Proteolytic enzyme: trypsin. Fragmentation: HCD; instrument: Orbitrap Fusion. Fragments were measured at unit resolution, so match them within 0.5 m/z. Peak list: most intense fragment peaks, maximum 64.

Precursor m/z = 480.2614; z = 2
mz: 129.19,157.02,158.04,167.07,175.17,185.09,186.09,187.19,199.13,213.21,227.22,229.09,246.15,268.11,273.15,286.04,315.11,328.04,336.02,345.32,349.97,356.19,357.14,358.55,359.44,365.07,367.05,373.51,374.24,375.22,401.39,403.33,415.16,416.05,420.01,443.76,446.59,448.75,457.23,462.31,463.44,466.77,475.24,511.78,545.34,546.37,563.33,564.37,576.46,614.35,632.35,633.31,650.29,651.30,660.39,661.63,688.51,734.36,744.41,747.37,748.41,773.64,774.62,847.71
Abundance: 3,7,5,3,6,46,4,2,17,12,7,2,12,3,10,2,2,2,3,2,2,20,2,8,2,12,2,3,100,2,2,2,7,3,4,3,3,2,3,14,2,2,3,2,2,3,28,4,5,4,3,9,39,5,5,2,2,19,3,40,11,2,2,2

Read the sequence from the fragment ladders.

Precursor m/z = 480.2614, charge = 2+, neutral mass = 958.508 Da.

We read the y series from the C-terminus, starting from water plus a proton (19.018):
y1 175.17: +156.15 = R
y2 246.15: +70.98 = A
y3 375.22: +129.07 = E
y4 462.31: +87.09 = S
y5 563.33: +101.02 = T
y6 650.29: +86.96 = S
y7 747.37: +97.08 = P
Remaining mass between the last y ion and MH+: 212.15 = possibly D + P, or L/I + V

The steps fix (212.15 Da)PSTSEAR, where a mass stands for residues that they leave open.

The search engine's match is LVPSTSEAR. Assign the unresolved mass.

Gap 212.15 -> LV (212.152)
Calculated mass 958.508 Da; observed 958.508 Da.

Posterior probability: 99%
Fragment assignments: 175.17 (y1); 246.15 (y2); 375.22 (y3); 462.31 (y4); 563.33 (y5); 650.29 (y6); 747.37 (y7); 374.24 (y7²⁺); 213.21 (b2); 546.37 (y5-NH3); 273.15 (y5-H2O²⁺); 632.35 (y6-H2O); 633.31 (y6-NH3); 185.09 (a2); 463.44 (y4+i); 564.37 (y5+i); 651.30 (y6+i); 748.41 (y7+i)